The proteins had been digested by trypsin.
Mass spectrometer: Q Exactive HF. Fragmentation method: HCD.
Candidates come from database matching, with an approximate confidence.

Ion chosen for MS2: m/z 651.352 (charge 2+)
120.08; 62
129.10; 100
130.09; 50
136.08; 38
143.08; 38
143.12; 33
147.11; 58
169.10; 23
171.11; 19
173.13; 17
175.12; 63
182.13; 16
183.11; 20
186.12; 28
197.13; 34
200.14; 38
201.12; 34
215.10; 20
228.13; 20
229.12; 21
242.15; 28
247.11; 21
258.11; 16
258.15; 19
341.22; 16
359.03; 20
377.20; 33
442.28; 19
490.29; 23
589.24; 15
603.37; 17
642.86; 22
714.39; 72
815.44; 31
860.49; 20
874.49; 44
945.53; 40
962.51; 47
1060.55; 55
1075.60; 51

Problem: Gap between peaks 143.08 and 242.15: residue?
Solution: gap=99.07; residue=valine (V); residue mass=99.07

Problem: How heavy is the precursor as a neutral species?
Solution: 1300.689 Da, which is the difference m/z − 1.00728 multiplied by 2.

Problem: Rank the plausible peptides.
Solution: AAVDAGDVIITEK
Probability: 99%

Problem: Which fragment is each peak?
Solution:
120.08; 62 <unknown>
129.10; 100 <y1-18>
130.09; 50 <y1-17>
136.08; 38 <unknown>
143.08; 38 <b2>
143.12; 33 <unknown>
147.11; 58 <y1>
169.10; 23 <unknown>
171.11; 19 <unknown>
173.13; 17 <unknown>
175.12; 63 <unknown>
182.13; 16 <unknown>
183.11; 20 <unknown>
186.12; 28 <unknown>
197.13; 34 <unknown>
200.14; 38 <unknown>
201.12; 34 <unknown>
215.10; 20 <unknown>
228.13; 20 <unknown>
229.12; 21 <unknown>
242.15; 28 <b3>
247.11; 21 <unknown>
258.11; 16 <unknown>
258.15; 19 <y2-18>
341.22; 16 <unknown>
359.03; 20 <unknown>
377.20; 33 <y3>
442.28; 19 <unknown>
490.29; 23 <y4>
589.24; 15 <unknown>
603.37; 17 <y5>
642.86; 22 <unknown>
714.39; 72 <unknown>
815.44; 31 <unknown>
860.49; 20 <unknown>
874.49; 44 <y8>
945.53; 40 <y9>
962.51; 47 <unknown>
1060.55; 55 <y10>
1075.60; 51 <unknown>

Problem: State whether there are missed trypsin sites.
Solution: Zero.

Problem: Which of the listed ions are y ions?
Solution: y1, y3, y4, y5, y8, y9 and y10.

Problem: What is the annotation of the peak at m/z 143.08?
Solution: The ion b2 accounts for m/z 143.08: the first 2 residues (AA), charge 1+.